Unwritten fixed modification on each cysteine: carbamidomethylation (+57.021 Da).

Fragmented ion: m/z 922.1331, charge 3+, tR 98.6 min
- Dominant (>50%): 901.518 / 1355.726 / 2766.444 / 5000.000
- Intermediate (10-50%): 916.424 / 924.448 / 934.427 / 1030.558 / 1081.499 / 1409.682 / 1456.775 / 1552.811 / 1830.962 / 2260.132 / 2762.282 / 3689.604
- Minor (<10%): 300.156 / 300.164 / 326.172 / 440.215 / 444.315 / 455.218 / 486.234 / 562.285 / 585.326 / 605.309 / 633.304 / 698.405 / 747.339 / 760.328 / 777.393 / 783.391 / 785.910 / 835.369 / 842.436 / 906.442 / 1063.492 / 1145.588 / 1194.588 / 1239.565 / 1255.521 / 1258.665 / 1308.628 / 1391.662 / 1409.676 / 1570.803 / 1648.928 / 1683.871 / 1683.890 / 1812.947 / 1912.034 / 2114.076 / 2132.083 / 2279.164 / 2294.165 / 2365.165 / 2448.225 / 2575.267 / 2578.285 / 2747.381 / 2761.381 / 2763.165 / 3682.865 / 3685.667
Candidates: {"GFEWFDSVLINTPLDEPCTVALIK": "90%"}
Modifications: only the fixed ones
Mass error: -2.0 ppm
Explained intensity: 39%
Backbone bonds with an ion: 9 of 23
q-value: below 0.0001
Fragment ions: 1355.73: y12 | 901.52: y8 | 1456.78: y13 | 1552.81: y14-H2O | 1081.50: b9 | 1030.56: y9 | 1194.59: b10 | 1063.49: b9-H2O | 326.17: internal-PLD | 785.91: y14++ | 1308.63: b11 | 1683.89: y15 | 1570.80: y14 | 1409.68: b12 | 1258.67: y11 | 1145.59: y10 | 1391.66: b12-H2O | 777.39: y14-NH3++ | 444.32: y4

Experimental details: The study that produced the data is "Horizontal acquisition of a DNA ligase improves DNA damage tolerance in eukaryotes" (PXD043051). In terms of species, the sample is from Adineta vaga. The sample: material: whole animal soluble protein extract. Enzyme: trypsin. Spectrometer: timsTOF Pro.